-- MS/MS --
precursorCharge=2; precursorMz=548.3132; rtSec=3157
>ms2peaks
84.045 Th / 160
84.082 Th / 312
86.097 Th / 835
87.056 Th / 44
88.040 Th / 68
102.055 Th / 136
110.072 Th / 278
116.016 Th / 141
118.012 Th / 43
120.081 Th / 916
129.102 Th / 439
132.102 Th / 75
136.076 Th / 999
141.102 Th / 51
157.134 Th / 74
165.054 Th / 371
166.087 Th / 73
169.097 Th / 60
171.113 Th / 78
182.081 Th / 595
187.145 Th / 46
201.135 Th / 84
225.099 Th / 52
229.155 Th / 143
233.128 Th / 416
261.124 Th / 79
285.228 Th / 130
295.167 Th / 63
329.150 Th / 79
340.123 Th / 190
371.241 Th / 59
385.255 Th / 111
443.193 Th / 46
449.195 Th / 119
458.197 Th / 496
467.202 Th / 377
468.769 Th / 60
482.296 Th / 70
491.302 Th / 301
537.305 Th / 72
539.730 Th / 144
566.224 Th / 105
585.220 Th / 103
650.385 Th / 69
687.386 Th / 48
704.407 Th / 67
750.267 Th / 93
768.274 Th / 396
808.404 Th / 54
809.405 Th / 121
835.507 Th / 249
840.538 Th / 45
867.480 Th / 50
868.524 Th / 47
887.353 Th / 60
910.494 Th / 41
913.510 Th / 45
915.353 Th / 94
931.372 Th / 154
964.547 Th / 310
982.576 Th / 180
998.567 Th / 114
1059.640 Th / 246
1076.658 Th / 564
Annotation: 136.076 [imm(Y)]; 86.097 [imm(L/I)]; 233.128 [a2]; 84.082 [imm(K-NH3)]; 835.507 [y7]; 998.567 [y8]; 261.124 [b2]; 132.102 [y1]; 537.305 [y4]; 650.385 [y5]; 295.167 [y2]; 87.056 [imm(N)]
Candidate peptides:
  PYGKIKNYI - 0.99
Mods: none
Calculated monoisotopic mass: 1094.6124 Da
Precursor mass error: -0.5 ppm
Matched intensity: 27%
Bond coverage: 6 of 8
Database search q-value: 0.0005
Neutral mass: 1094.612 Da
Stretches of unproven order: G3-K4, K6-N7

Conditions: Species sampled: Homo sapiens. Sample conditions: extract: MHC class I immunoprecipitated peptides. The peptides were measured without protease digestion. Instrument = orbitrap.